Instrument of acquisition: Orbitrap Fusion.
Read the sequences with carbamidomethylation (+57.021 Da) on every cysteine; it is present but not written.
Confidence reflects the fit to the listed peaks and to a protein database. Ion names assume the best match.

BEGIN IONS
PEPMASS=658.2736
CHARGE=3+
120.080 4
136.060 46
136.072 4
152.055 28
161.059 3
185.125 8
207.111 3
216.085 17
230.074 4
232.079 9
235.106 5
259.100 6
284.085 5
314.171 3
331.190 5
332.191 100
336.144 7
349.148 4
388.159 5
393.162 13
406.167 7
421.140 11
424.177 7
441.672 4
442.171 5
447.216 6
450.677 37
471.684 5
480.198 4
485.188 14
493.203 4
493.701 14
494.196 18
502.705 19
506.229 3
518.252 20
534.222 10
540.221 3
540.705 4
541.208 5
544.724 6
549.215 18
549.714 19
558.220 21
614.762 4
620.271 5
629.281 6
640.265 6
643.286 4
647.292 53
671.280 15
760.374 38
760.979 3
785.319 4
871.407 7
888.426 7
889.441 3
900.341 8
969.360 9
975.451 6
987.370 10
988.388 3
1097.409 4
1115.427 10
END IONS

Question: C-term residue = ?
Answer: R, arginine.

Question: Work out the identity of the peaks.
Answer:
185.125,y1+
332.191,y2+
447.216,y3+
518.252,y4+
647.292,y5+
760.374,y6+
888.426,y7+
975.451,y8+
629.281,y5-H2O+
871.407,y7-NH3+
284.085,b3-H3PO4+
421.140,b4-H3PO4+
534.222,b5-H3PO4+
336.144,b6-H3PO4++
785.319,b7-H3PO4+
393.162,b7-H3PO4++
900.341,b8-H3PO4+
450.677,b8-H3PO4++
987.370,b9-H3PO4+
494.196,b9-H3PO4++
1115.427,b10-H3PO4+
558.220,b10-H3PO4++
614.762,b11-H3PO4++
230.074,internal ND
314.171,internal IEA
120.080,immonium F
889.441,y7+ iso1
988.388,b9-H3PO4+ iso1

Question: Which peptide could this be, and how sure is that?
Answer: (+42.01)-S(+79.97)GDHLHNDSQIEADFR(+10.01)
Probability correct: 99%

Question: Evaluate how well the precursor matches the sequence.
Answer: The expected m/z is 658.2735, making the error +0.1 ppm.

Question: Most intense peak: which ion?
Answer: The ion y2+ gives the peak at m/z 332.191; it corresponds to the last 2 residues (FR), charge 1+.

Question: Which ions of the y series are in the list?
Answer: y1, y2, y3, y4, y5, y6, y7 and y8.

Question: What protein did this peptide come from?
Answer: DNA topoisomerase 1 (TOP1, P11387), residues 2 to 17.